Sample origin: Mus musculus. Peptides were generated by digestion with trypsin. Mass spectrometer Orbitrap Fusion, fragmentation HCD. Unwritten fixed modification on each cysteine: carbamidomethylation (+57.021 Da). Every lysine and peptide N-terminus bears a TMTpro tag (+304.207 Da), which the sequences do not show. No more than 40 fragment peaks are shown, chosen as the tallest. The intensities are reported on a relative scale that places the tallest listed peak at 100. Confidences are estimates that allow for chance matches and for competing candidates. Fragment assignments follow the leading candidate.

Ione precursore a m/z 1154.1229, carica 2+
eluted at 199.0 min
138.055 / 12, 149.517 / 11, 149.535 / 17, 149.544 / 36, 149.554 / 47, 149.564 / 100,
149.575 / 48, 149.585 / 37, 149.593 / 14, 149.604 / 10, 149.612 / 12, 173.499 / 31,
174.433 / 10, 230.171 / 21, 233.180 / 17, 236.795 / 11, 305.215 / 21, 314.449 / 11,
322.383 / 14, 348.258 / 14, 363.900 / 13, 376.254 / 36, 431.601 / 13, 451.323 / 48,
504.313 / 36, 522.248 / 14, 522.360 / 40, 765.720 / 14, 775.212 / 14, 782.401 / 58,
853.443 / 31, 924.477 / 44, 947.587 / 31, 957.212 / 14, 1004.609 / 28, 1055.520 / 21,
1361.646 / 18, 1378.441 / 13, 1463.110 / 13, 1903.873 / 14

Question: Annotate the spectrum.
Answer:
- y1 +K, 451.323
- y2 +A, 522.360
- y6, 947.587
- y7 +G, 1004.609
- b1 +A, 376.254
- b2 +Q, 504.313
- b4 +YD, 782.401
- b5 +A, 853.443
- b6 +A, 924.477
- b7 +M, 1055.520
- a1, 348.258
- whole tag, 305.215

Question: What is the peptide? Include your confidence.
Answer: AQYDAAMTFGPSQIAK, near certain, 99%

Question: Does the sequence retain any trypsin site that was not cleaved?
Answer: No.